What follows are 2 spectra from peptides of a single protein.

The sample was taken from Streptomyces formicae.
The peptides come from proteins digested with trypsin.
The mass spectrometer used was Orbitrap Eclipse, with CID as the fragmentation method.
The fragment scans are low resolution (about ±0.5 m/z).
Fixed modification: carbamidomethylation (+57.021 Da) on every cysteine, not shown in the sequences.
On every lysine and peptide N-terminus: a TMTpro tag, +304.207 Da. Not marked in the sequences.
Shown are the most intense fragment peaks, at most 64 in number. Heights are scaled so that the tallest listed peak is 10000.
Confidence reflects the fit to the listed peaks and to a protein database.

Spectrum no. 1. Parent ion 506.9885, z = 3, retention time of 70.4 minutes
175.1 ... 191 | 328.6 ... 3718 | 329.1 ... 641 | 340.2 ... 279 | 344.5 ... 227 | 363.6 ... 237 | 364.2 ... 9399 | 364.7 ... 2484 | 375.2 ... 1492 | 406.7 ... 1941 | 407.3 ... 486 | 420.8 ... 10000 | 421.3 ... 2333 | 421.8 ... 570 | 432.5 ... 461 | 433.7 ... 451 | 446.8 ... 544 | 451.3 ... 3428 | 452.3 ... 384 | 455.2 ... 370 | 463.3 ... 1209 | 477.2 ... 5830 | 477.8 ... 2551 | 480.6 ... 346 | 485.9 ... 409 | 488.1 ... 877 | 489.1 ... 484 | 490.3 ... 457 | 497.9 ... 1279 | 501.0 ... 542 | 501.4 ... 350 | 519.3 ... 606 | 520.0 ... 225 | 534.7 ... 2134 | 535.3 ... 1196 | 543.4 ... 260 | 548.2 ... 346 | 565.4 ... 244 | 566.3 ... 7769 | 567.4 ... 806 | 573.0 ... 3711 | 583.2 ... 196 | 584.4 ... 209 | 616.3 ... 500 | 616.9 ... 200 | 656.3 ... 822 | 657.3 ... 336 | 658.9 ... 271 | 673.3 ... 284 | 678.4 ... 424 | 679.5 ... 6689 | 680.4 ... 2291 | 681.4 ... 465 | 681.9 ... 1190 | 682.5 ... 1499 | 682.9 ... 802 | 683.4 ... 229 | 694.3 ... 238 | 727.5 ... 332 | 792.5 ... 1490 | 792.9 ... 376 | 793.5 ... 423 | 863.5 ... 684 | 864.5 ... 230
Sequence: TLHALLDK (confidence 99%)
Peak assignments:
b3++	328.6
y3++	340.2
b4++	364.2
b5++	420.8
y1	451.3
y1 iso1	452.3
b6++	477.2
b2	519.3
b7++	534.7
y2	566.3
y2 iso1	567.4
b3	656.3
b3 iso1	657.3
y3	679.5
y3 iso1	680.4
b4	727.5
y4	792.5
y5	863.5
y5 iso1	864.5

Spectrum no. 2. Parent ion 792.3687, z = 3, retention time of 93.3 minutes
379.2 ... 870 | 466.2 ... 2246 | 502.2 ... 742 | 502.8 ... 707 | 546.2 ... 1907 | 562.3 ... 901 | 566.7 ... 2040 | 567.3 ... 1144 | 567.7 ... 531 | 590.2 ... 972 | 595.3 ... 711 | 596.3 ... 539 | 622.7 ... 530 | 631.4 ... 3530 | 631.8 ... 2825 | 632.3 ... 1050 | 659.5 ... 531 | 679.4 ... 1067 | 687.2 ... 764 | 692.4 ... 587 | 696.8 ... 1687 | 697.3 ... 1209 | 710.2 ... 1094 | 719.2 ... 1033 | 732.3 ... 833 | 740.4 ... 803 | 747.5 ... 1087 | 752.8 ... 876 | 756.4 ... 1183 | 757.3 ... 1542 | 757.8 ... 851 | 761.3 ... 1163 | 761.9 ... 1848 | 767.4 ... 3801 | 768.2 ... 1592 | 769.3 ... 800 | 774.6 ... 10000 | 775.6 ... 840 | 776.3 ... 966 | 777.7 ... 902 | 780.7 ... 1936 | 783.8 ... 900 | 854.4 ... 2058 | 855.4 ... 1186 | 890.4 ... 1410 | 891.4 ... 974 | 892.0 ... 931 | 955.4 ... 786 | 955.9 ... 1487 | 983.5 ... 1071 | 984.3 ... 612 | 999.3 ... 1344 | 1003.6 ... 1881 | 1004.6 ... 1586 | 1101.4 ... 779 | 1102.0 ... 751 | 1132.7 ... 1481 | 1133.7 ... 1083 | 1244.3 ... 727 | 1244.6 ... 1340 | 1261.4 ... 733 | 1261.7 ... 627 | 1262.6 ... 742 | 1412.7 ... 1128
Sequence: LDDELLEEMESGDESGFR (confidence 99%)
Peak assignments:
y3	379.2
y4	466.2
y5	595.3
y11++	622.7
b8++ or b3-NH3	631.4
y6-H2O	692.4
b9++	696.8
y6	710.2
b10++	761.3
y7	767.4
y7 iso1	768.2
y8	854.4
y8 iso1	855.4
b5	890.4
b5 iso1	891.4
b14++	955.4
y9	983.5
b6	1003.6
b7	1132.7
b7 iso1	1133.7
b8	1261.7

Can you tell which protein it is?
PspA-associated domain-containing protein (KY5_2151c, A0A291Q624).

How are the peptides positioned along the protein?
LDDELLEEMESGDESGFR (24-41), TLHALLDK (43-50).

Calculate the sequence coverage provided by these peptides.
Covered: 26 of 92 residues = 28%.